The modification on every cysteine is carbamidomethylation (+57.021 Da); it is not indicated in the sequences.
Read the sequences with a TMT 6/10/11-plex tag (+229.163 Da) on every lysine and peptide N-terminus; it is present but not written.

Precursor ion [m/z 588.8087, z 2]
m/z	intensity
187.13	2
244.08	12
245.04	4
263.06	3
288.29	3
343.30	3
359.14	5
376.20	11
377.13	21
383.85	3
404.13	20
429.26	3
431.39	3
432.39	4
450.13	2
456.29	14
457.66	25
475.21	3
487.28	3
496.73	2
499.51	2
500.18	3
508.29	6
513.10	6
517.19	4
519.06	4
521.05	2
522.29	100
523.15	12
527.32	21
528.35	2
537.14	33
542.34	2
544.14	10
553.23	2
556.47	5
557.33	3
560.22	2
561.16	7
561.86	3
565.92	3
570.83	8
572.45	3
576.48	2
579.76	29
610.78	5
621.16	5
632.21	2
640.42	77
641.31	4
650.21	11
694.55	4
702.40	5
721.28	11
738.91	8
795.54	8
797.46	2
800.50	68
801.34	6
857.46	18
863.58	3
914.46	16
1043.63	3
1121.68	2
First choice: LLALCGGED, firm
PTMs: only the fixed ones; Molecular formula: C47[13C]4H86N11[15N]O17S; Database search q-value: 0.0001; Measured neutral mass: 1175.603 Da; Specificity: one end was not made by the enzyme; Residues whose order the peaks leave open: none
Fragment matches: y2 263.06, y4 377.13, y5 537.14, y6 650.21, y7 721.28, b1 343.30, b2 456.29, b3 527.32, b4 640.42, b5 800.50, b6 857.46, b7 914.46, b8 1043.63, y4-18 359.14, y5-18 519.06, y6-18 632.21, prec-18^2 579.76, b3 isotope 528.35, b4 isotope 641.31, b5 isotope 801.34

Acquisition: Organism(s): Rattus norvegicus. Conditions of this sample: strain: Han Wistar (RjHan:WI); time: 12 weeks on diet; diet: CDAA and CSAA animals mixed in one TMT plex. Digestion protease: trypsin. The instrument was Orbitrap Fusion Lumos, and the fragmentation method was CID. The fragment scans are low resolution (about ±0.5 m/z).